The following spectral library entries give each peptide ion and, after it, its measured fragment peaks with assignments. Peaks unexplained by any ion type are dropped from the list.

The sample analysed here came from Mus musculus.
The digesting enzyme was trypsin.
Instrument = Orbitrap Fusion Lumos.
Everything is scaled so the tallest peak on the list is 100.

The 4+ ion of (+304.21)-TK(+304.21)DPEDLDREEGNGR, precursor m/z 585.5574
[1386.619] 100 y12+
[1170.104] 68 precursor++
[953.587] 53 b3+
[1045.498] 45 y9+
[817.387] 25 y7+
[1294.709] 20 b6+
[403.203] 12 y4+
[1160.523] 12 y10+
[175.118] 10 y1+
[661.288] 10 y6+
[532.245] 6 y5+
[1369.595] 6 y12-NH3+
[1179.682] 6 b5+
[158.092] 5 y1-NH3+
[1522.814] 5 b8+
[1368.609] 5 y12-H2O+
[419.784] 4 b2++
[915.394] 4 y8-NH3+
[342.128] 4 internal-DPE
[800.358] 3 y7-NH3+
[305.213] 3 cleaved tag
[643.280] 3 y6-H2O+
[406.261] 3 b1+
[1027.482] 2 y9-H2O+
[466.710] 2 y8++
[112.087] 2 imm R-NH3
Estimated confidence: very strong

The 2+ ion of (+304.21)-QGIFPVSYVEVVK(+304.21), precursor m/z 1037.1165
[750.446] 100 b4+
[603.378] 97 b3+
[451.319] 85 y1+
[490.294] 52 b2+
[550.388] 47 y2+
[575.383] 46 a3+
[433.273] 44 b1+
[305.214] 30 cleaved tag
[1323.785] 28 y9+
[946.568] 28 b6+
[778.498] 25 y4+
[649.457] 23 y3+
[722.452] 21 a4+
[1424.772] 19 b10+
[1127.663] 17 y7+
[1196.660] 15 b8+
[675.336] 14 internal-PVSYVE
[1033.599] 14 b7+
[1295.727] 12 b9+
[877.564] 12 y5+
[1040.630] 11 y6+
[405.278] 10 a1+
[1523.844] 10 b11+
[1168.663] 10 a8+
[847.493] 10 b5+
[447.224] 9 internal-PVSY
[1470.856] 8 y10+
[284.161] 8 internal-PVS
[1015.586] 8 b7-H2O+
[1178.651] 8 b8-H2O+
[1640.963] 8 y12+
[546.293] 7 internal-PVSYV
[479.213] 6 internal-SYVE
[120.080] 6 imm F
Estimated confidence: very strong

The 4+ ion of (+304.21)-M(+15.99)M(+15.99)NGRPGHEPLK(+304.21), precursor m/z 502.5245
[451.319] 100 y1+
[564.404] 48 y2+
[661.456] 36 y3+
[1153.585] 34 b8-CH4SO+
[305.214] 27 cleaved tag
[331.232] 24 y3++
[1282.626] 23 b9-CH4SO+
[1217.585] 17 b8+
[110.071] 17 imm H
[1016.528] 14 b7-CH4SO+
[673.815] 9 b9++
[1080.525] 8 b7+
[1189.585] 7 a8+
[481.899] 6 b10+++
[704.898] 5 y10++
[282.706] 4 y2++
Estimated confidence: very strong

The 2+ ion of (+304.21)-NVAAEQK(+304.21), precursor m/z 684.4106
[419.258] 100 b1+
[589.363] 82 b3+
[518.326] 68 b2+
[305.214] 62 cleaved tag
[789.442] 62 b5+
[451.320] 51 y1+
[660.400] 50 b4+
[779.458] 47 y4+
[850.495] 41 y5+
[579.378] 40 y2+
[708.422] 39 y3+
[490.331] 38 a2+
[917.500] 37 b6+
[949.563] 16 y6+
[761.449] 13 y4-H2O+
[391.263] 13 a1+
[561.368] 12 a3+
[690.411] 8 y3-H2O+
[632.406] 7 a4+
[889.506] 6 a6+
[675.404] 5 precursor-H2O++
Estimated confidence: very strong